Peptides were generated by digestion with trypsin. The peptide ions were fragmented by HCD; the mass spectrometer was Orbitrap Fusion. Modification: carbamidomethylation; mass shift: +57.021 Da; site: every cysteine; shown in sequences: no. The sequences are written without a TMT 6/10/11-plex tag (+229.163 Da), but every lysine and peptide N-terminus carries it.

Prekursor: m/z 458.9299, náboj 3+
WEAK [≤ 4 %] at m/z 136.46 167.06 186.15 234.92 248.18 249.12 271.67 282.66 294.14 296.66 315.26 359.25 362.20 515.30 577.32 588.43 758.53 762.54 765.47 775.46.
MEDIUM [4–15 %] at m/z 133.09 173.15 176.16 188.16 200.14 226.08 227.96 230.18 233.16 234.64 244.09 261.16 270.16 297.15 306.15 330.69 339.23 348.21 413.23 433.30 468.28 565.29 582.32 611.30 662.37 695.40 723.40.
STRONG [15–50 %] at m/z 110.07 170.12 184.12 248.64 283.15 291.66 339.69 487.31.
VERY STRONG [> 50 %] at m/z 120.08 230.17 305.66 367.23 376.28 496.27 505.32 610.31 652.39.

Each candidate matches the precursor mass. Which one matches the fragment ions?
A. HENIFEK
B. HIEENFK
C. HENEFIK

The answer is A. Counting the matched b and y ions gives 12 for A, 3 for B and 8 for C.

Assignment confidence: 99%
Annotated peaks:
376.28 y1
505.32 y2
652.39 y3
765.47 y4
367.23 b1
184.12 b1²⁺
496.27 b2
248.64 b2²⁺
610.31 b3
305.66 b3²⁺
723.40 b4
362.20 b4²⁺
359.25 y1-NH3
487.31 y2-H2O
296.66 b3-H2O²⁺
297.15 b3-NH3²⁺
339.23 a1
468.28 a2
582.32 a3
695.40 a4
226.08 int(EN-H2O)
244.09 int(EN)
110.07 imm H
120.08 imm F
230.17 tag ion